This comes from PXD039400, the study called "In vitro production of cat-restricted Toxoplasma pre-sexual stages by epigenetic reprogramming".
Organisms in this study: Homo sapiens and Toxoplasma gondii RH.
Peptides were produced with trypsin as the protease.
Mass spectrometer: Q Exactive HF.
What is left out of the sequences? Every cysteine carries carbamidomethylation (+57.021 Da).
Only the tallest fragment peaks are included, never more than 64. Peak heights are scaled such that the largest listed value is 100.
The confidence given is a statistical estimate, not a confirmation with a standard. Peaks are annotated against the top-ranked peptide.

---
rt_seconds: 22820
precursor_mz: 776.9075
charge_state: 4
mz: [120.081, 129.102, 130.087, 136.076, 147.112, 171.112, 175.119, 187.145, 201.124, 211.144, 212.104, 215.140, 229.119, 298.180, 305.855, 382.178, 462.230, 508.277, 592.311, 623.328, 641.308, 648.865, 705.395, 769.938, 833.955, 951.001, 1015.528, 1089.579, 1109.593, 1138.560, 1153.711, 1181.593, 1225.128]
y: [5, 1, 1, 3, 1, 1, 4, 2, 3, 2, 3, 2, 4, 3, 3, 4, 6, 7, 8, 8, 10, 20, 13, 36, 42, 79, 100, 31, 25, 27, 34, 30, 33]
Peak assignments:
y(1)+ 175.12
y(10)++ 592.31
y(11)++ 648.87
y(12)++ 705.40
y(14)++ 833.96
y(16)++ 951.00
y(17)++ 1015.53
b(2)+ 229.12
a(2)+ 201.12
int GI 171.11
int LT-CO 187.15
int LT 215.14
immonium F 120.08
Assignment: LDLTTISSPFESFEQLLAGIRPHTFER
Certainty: 0.90
Modified residues: none
Calculated monoisotopic mass: 3103.5978 Da
Error: +1.0 ppm
Intensity explained: 51%
Protein: Uncharacterized protein (TGRH88_016840, A0A7J6KCK9)
Position in protein: 108-134
Species: Toxoplasma gondii
Neutral mass: 3103.601 Da